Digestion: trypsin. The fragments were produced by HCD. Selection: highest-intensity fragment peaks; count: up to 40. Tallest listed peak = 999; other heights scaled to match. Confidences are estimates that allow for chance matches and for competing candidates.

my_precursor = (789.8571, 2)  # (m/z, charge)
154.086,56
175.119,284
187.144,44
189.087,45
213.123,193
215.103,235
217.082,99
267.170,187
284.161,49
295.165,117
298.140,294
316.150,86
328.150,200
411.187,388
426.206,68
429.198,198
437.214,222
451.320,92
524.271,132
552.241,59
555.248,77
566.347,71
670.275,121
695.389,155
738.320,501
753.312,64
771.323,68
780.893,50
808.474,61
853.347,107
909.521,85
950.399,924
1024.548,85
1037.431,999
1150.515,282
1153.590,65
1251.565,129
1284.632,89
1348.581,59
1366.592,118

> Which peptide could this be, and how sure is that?
(+42.01)-AVDTLSPDWDFDR
Conf.: 99%

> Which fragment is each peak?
[(175.119, "y1"), (437.214, "y3"), (552.241, "y4"), (738.320, "y5"), (853.347, "y6"), (950.399, "y7"), (1037.431, "y8"), (1150.515, "y9"), (1251.565, "y10"), (1366.592, "y11"), (213.123, "b2"), (328.150, "b3"), (429.198, "b4"), (1348.581, "y11-H2O"), (411.187, "b4-H2O"), (524.271, "b5-H2O"), (189.087, "int. DT-CO"), (215.103, "int. VD"), (217.082, "int. DT"), (298.140, "int. VDT-H2O"), (316.150, "int. VDT")]